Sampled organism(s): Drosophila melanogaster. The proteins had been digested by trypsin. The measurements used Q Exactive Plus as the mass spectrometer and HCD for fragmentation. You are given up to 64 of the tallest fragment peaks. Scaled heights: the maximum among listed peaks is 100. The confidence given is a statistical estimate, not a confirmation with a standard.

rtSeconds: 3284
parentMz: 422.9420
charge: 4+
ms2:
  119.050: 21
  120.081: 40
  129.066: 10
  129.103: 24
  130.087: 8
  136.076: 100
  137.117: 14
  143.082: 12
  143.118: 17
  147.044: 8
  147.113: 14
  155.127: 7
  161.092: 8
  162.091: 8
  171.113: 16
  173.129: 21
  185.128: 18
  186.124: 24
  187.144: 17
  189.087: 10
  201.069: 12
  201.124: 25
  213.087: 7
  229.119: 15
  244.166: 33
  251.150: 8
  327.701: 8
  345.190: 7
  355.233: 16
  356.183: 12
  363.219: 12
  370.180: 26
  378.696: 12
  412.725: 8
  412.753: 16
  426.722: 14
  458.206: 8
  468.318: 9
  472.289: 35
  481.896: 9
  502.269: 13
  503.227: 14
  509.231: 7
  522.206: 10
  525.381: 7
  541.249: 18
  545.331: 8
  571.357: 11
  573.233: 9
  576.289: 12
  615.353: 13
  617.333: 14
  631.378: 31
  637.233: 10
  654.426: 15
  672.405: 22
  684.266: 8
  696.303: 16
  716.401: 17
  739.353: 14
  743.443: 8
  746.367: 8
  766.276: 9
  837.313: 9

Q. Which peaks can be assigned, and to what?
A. y1 147.113, y3 522.206, y4 637.233, y5 766.276, y6 837.313, y12(3+) 509.231, b6 739.353, b6(2+) 370.180, b7(2+) 426.722, y1-H2O 129.103, y1-NH3 130.087, y3-CH4SO 458.206, y4-CH4SO 573.233, Imm-Y 136.076

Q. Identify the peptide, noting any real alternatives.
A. YSTHLHLAEDC[Nethylmaleimide]M[Oxidation]K [99%]

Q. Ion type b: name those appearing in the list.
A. b6 and b7.

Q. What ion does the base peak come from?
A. m/z 136.076 corresponds to Imm-Y, i.e. the immonium ion of tyrosine.

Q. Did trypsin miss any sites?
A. No missed cleavages.